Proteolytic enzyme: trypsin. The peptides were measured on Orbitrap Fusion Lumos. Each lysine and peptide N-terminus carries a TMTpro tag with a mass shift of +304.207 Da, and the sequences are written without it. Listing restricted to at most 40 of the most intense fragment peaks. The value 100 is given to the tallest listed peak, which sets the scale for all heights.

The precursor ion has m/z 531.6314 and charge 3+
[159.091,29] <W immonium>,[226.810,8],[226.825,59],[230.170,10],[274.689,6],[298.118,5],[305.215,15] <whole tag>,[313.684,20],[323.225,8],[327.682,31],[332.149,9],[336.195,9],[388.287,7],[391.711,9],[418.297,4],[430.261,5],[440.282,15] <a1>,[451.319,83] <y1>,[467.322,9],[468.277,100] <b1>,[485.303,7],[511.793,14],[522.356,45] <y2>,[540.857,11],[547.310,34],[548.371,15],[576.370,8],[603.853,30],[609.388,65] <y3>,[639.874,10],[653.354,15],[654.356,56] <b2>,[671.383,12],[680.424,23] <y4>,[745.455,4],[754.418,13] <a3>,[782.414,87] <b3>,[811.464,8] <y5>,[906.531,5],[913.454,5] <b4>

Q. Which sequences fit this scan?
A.
1) YWQMASAK (99%)

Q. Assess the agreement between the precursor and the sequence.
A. Theoretical m/z = 531.6299, thus error = +2.9 ppm.

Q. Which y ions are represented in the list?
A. y1, y2, y3, y4 and y5.